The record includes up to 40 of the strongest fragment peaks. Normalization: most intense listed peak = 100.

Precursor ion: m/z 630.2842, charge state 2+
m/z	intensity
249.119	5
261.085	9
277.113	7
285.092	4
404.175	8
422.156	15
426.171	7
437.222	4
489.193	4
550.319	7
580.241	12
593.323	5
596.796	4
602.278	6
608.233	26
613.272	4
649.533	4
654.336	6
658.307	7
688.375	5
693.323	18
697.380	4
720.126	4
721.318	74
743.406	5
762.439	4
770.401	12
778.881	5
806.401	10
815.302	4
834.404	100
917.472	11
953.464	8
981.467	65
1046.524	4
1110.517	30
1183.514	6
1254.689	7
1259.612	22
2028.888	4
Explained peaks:
m/z 426.171: y3 +FEM
m/z 285.092: b2 +M[+15.9949]H
m/z 422.156: b3 +H
m/z 608.233: b4 +W
m/z 721.318: b5 +L
m/z 834.404: b6 +L
m/z 981.467: b7 +F
m/z 1110.517: b8 +E
m/z 261.085: y2-H2O
m/z 770.401: b6-CH4SO
m/z 917.472: b7-CH4SO
m/z 1046.524: b8-CH4SO
m/z 580.241: a4
m/z 693.323: a5
m/z 806.401: a6
m/z 953.464: a7
m/z 249.119: int. FE-CO
m/z 277.113: int. FE
m/z 437.222: int. HWL
Best candidate: M[+15.9949]HHWLLFEM
Chance of being right: 98%
Alternatives: none
Elemental formula: C59H82N14O13S2
Precursor error: -7.0 ppm
Explained intensity: 77%
Cleavages seen: 7 of 8
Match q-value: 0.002
Protein's organism: Homo sapiens
Measured neutral mass: 1258.554 Da

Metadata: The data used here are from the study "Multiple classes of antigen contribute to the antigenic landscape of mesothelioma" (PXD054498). Source species: Homo sapiens. Conditions of this sample: material: pleural effusion cells; clinical group: epithelioid malignant pleural mesothelioma; extract: HLA class I peptides (W6/32 immunoprecipitation). The experiment did not involve protease digestion of the sample. The data come from Bruker Daltonics timsTOF series.